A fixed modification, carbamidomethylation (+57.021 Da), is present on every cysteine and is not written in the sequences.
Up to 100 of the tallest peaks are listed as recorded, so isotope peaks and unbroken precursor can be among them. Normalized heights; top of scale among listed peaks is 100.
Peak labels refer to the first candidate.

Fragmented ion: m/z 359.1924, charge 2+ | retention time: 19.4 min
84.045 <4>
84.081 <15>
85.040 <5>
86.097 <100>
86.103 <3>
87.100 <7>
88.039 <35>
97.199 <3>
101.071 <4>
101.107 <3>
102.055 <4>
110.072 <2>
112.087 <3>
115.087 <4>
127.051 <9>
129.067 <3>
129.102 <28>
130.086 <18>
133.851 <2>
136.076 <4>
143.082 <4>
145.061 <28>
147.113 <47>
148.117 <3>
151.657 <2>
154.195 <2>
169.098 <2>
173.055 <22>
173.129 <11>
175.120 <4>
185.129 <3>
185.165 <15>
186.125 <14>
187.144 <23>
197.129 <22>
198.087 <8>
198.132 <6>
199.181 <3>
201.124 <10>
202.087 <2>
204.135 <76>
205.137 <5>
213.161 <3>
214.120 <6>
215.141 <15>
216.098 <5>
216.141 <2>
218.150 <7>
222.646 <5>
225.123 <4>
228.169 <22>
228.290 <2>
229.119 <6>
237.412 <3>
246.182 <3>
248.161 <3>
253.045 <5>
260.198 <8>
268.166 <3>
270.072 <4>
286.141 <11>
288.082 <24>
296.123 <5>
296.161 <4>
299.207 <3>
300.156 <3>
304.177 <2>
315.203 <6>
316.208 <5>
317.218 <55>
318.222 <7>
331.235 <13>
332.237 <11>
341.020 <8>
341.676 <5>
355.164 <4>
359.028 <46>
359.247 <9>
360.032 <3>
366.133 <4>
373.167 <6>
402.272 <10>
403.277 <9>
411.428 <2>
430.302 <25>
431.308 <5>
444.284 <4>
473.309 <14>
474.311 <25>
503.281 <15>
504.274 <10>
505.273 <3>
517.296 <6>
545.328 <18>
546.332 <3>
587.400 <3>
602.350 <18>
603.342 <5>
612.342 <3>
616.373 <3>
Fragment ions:
147.113,y1
260.198,y2
430.302,y4
545.328,y5
602.350,y6
173.055,b2
288.082,b3
129.102,y1-H2O
130.086,y1-NH3
270.072,b3-H2O
88.039,a1
145.061,a2
286.141,internal-DGI
84.081,immonium K-NH3
86.097,immonium L/I
101.107,immonium K
87.100,immonium L/I isotope
148.117,y1 isotope
431.308,y4 isotope
546.332,y5 isotope
Sequence: DGDGIIK (0.80); DGDIGIK (0.10)
Two adjacent residues could be the other way round.
Precursor neutral mass: 716.370 Da

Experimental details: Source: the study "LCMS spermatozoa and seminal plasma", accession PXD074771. Sample from Equus caballus. Experimental condition: material: spermatozoa (semen pellet). Proteins were proteolysed with trypsin. The instrument in this experiment was Q Exactive HF; ions were fragmented by HCD.